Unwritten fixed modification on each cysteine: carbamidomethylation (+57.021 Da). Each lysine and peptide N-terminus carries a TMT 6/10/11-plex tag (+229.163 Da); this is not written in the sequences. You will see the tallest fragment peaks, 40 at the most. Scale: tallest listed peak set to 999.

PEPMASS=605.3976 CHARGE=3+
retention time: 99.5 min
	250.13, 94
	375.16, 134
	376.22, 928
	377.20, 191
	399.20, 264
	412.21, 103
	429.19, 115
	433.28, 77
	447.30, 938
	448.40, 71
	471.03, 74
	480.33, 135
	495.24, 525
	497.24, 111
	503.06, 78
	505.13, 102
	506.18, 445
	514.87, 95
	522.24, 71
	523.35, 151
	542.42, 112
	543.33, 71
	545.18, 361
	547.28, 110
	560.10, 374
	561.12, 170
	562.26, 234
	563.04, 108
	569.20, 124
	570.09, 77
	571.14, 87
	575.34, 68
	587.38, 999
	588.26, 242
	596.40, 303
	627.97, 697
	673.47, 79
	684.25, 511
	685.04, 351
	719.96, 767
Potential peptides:
1. AALLETLSLLLAK (probable, 90%)
Molecular formula: C79[13C]8H154N16[15N]2O22
Share of listed intensity explained: 47%
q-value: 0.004
Source protein: Stalled ribosome sensor GCN1 (GCN1, Q92616)
Location: 2324-2336
Protein's organism: Homo sapiens
Neutral mass: 1813.171 Da
Order not fixed by the main ion series: A1-S8
Labelled peaks:
- 447.30: y2
- 376.22: y1
- 719.96: b12++
- 627.97: b10++
- 684.25: b11++
- 560.10: y3
- 377.20: y1 M+1
- 561.12: y3 M+1
- 542.42: y3-H2O
- 514.87: b8++
- 673.47: y4
- 448.40: y2 M+1

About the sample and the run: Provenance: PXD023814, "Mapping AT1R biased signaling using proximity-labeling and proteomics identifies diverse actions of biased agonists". Organism(s): Homo sapiens. Sample conditions: material: cells (streptavidin-enriched proximity-labeled proteins); genotype: doxycycline-inducible AT1R-APEX overexpression; extract: biotin-streptavidin enrichment; method: TMT multiplexed labeling, Orbitrap. The protease here was trypsin. Tandem mass spectra were obtained by CID. Expect fragment mass errors of up to 0.5 m/z.